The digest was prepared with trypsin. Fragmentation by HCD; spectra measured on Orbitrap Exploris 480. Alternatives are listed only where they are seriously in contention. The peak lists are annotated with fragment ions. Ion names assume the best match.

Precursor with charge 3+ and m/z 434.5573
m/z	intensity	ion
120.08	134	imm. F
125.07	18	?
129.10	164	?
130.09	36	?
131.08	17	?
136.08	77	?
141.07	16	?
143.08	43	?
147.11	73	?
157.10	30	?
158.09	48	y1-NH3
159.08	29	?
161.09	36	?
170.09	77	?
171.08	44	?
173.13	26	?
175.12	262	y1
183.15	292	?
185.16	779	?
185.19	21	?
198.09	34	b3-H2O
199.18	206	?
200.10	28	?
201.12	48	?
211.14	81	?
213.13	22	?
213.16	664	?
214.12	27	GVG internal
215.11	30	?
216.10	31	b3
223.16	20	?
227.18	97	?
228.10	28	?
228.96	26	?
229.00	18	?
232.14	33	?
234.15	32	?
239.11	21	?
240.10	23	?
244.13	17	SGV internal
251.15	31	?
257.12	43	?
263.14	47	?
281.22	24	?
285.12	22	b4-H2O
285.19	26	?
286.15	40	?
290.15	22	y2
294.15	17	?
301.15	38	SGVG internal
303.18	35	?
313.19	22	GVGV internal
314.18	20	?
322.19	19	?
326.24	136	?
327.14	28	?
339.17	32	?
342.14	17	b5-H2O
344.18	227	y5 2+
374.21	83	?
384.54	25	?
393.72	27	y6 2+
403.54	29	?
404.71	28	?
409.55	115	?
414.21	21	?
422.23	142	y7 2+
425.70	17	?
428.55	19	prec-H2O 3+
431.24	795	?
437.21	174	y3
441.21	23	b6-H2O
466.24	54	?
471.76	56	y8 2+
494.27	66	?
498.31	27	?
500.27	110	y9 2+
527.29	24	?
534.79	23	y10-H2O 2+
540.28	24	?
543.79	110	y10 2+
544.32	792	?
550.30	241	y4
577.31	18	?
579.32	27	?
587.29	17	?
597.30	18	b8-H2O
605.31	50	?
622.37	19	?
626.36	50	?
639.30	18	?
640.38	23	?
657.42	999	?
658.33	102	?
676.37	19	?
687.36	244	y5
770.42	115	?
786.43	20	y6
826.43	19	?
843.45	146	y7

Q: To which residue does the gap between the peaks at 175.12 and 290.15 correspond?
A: The gap is 115.03, which matches aspartate (D), residue mass 115.03.

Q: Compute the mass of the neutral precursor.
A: 1300.650 Da, obtained as 3 × (m/z − 1.00728).

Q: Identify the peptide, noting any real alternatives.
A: GGTSGVGVHLFDR
Conf.: 0.99

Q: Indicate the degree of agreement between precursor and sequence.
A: The theoretical value, m/z 434.5581, yields a relative error of -1.8 ppm.